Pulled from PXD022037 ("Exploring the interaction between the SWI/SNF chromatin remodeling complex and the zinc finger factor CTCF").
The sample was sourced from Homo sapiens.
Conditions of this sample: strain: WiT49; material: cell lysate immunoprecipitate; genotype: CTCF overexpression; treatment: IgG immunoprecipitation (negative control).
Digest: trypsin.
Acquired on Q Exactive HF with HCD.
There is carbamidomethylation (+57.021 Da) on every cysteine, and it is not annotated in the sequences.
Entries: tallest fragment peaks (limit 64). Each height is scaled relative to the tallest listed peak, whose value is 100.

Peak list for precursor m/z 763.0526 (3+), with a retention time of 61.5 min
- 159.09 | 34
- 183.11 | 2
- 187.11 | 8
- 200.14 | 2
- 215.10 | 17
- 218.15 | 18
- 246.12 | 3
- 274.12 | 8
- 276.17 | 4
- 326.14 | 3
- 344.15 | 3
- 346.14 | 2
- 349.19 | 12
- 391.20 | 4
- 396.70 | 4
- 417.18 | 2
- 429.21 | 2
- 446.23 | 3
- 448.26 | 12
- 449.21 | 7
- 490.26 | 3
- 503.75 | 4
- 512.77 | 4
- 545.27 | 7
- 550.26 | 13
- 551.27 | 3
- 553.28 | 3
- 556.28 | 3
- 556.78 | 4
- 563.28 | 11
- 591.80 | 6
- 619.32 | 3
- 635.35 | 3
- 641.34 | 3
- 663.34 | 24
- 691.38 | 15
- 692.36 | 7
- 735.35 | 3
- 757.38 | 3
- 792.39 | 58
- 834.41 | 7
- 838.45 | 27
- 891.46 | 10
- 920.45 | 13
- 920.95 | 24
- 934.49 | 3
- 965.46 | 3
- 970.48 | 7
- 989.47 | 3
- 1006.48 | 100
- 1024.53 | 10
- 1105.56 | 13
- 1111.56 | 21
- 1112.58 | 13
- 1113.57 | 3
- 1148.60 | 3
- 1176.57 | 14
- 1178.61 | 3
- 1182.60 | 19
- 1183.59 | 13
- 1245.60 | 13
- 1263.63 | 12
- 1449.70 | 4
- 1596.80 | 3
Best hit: RYETLEVDVASWFKDVMAK (confidence 99%)
Chemical formula: C104H159N25O31S | Theoretical neutral mass: 2286.1355 Da | Precursor mass error: +0.2 ppm | Explained intensity: 87% | Neutral mass: 2286.136 Da
Peak labels:
1006.48  b8
792.39  b6
159.09  imm W
838.45  y7
663.34  b5
920.95  b15^2+ M+1
1111.56  y9
1182.60  y10
218.15  y2
215.10  internal VD
691.38  y6
1176.57  b10
550.26  b4
1105.56  b9
1245.60  b11-H2O
920.45  b15^2+
448.26  y4
349.19  y3
1263.63  b11
563.28  y5
1024.53  y8
891.46  b7
187.11  internal VD-CO
274.12  internal SW
449.21  b3
545.27  y5-H2O
591.80  y10^2+
556.78  y9^2+ M+1
396.70  b6^2+
503.75  b8^2+
512.77  y8^2+
276.17  internal FK
391.20  internal FKD
1449.70  b12
641.34  y11^2+
757.38  precursor-NH3^3+
989.47  b8-NH3
553.28  b9^2+
635.35  a5
326.14  internal EVD-H2O
446.23  b7^2+
556.28  y9^2+
246.12  internal SW-CO
344.15  internal EVD
200.14  y2-H2O
346.14  internal DVM